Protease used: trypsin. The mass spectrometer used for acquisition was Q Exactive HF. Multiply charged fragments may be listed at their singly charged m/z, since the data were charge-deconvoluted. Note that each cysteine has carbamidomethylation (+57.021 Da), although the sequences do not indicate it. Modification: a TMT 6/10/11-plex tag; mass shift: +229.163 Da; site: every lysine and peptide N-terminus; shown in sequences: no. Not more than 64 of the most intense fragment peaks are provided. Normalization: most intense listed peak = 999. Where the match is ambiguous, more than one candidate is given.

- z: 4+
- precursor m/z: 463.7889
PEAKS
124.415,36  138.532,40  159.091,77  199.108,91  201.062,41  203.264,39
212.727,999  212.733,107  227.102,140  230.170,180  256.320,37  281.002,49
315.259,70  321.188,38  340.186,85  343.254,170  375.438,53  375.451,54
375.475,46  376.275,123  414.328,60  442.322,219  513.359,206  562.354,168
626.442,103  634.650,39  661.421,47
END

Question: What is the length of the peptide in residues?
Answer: Its length is 12 residues.

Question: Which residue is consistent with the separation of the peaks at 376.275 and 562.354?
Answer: Gap of 186.079 observed, consistent with residue mass 186.079 for tryptophan (W).

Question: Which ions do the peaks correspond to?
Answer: 376.28 y1, 562.35 y2, 661.42 y3, 343.25 b1, 442.32 b2, 513.36 b3, 626.44 b4, 315.26 a1, 414.33 a2, 340.19 internal IPE, 159.09 Imm-W, 230.17 whole tag

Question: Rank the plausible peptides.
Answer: LVAIPEPEIVWK (confidence 0.99)

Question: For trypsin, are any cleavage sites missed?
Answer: Zero.

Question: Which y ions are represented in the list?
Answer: y1, y2 and y3.

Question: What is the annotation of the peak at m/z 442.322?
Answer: The identity of the m/z 442.322 peak is b2: the first 2 residues (LV), charge 1+.